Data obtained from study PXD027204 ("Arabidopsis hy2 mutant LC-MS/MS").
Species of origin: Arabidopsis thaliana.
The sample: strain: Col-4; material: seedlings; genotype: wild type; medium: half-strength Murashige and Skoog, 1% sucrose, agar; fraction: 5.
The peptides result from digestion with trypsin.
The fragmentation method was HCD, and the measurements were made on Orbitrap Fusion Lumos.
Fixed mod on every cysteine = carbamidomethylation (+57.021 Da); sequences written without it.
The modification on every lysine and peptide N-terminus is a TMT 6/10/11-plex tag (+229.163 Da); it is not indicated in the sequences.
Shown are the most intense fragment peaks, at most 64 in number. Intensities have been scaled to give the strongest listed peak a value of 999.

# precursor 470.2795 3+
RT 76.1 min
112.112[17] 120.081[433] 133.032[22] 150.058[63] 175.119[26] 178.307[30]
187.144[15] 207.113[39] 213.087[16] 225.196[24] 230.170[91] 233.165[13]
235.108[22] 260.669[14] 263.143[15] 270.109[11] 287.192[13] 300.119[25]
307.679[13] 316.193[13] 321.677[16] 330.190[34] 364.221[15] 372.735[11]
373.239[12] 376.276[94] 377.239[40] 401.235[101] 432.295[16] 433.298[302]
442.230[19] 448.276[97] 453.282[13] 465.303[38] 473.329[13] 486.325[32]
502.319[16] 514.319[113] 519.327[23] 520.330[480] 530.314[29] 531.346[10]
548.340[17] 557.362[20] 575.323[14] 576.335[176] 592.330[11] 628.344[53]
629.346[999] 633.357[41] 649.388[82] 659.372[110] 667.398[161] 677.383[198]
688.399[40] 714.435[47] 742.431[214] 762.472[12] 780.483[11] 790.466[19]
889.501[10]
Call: GNLDIFSGK (0.99)
PTMs: only the fixed ones
Chemical formula: C58[13C]8H107N13[15N]2O18
Monoisotopic mass: 1407.8128 Da
Mass error: +2.8 ppm
Bonds covered: 8 of 8
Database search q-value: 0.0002
Matched peaks:
376.276 → y1+ +K
433.298 → y2+ +G
520.330 → y3+ +S
260.669 → y3++
667.398 → y4+ +F
780.483 → y5+ +I
287.192 → b1+ +G
401.235 → b2+ +N
514.319 → b3+ +L
629.346 → b4+ +D
742.431 → b5+ +I
889.501 → b6+ +F
502.319 → y3-H2O+
649.388 → y4-H2O+
762.472 → y5-H2O+
373.239 → a2+
486.325 → a3+
714.435 → a5+
207.113 → internal FS-CO
235.108 → internal FS
120.081 → immonium F
230.170 → tag ion